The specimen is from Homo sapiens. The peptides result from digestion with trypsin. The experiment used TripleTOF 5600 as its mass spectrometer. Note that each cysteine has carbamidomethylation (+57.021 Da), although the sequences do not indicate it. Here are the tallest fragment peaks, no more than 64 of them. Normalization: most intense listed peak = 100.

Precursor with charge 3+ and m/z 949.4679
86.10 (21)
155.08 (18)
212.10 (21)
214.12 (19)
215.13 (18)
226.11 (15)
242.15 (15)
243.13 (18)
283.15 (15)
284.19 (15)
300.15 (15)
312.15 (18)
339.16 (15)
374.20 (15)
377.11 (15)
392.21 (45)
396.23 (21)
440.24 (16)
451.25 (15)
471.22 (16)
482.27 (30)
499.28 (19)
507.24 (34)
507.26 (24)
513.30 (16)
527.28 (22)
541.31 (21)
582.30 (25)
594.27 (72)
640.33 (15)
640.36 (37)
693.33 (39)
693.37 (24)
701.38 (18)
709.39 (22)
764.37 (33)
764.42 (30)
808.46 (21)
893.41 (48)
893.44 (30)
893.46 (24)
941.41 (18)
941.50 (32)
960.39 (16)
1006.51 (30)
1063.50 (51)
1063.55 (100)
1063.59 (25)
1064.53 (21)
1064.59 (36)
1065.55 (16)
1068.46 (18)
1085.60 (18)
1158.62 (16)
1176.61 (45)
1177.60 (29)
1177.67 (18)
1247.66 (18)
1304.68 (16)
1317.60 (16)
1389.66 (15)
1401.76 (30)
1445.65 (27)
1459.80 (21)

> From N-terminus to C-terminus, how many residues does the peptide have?
30 residues.

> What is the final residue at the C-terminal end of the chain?
K = lysine.

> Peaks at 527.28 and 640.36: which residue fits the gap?
The two peaks differ by 113.08; this matches leucine or isoleucine (L/I), residue mass 113.08.

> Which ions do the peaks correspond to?
392.21 [y4]; 507.24 [y5]; 594.27 [y6]; 764.37 [y8]; 893.41 [y9]; 1006.51 [y10]; 1063.55 [y11]; 1176.61 [y12]; 1247.66 [y13]; 1304.68 [y14]; 527.28 [b6]; 640.36 [b7]; 941.50 [b10]; 1317.60 [b13]; 1445.65 [b15]; 374.20 [y4-H2O]; 1158.62 [y12-H2O]; 339.16 [b4-H2O]; 709.39 [b8-H2O]; 808.46 [b9-H2O]; 243.13 [int LE]; 284.19 [int GLL]; 377.11 [int CSE]; 396.23 [int PGALG]; 86.10 [Imm-L/I]

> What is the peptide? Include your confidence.
VGEAGLLSVDCSEAGPGALGLEAVSDSGTK
Conf.: 99%

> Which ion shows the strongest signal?
You are looking at y11 at m/z 1063.55, which corresponds to the last 11 residues (GLEAVSDSGTK), charge 1+.

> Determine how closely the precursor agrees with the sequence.
Theory gives m/z 949.4623; the error is then +5.9 ppm.